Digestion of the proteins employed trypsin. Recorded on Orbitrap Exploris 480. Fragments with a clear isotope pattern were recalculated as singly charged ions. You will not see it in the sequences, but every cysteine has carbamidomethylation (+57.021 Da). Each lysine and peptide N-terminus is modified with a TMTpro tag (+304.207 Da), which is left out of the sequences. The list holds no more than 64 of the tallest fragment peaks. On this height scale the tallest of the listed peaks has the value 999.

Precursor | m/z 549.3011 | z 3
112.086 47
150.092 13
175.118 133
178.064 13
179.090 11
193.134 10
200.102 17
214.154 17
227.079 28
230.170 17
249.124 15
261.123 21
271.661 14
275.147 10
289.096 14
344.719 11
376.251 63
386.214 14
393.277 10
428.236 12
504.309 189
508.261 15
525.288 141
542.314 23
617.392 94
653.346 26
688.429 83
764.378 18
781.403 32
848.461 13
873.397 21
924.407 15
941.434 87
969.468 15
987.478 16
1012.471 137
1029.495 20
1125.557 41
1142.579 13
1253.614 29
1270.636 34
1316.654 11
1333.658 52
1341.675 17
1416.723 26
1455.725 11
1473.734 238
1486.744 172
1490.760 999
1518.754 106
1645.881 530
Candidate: AQIACQQPNRR
Assignment confidence: confident, 99%
Calculated monoisotopic mass: 1644.8803 Da; Explained intensity: 47%; Bond coverage: 7 of 10; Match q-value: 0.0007; Precursor neutral mass: 1644.881 Da; Residues the ladder does not order: P8-R10
Peaks accounted for: imm. R-NH3 at 112.09, y(1) at 175.12, y(4)++ at 271.66, b(1) at 376.25, y(3)-NH3 at 428.24, b(2) at 504.31, y(4)-NH3 at 525.29, y(4) at 542.31, b(3) at 617.39, y(5)-NH3 at 653.35, b(4) at 688.43, y(6)-NH3 at 781.40, b(5) at 848.46, y(7)-NH3 at 941.43, y(8)-NH3 at 1012.47, y(8) at 1029.50, y(9)-NH3 at 1125.56, y(9) at 1142.58, y(10)-NH3 at 1253.61, y(10) at 1270.64, prec at 1645.88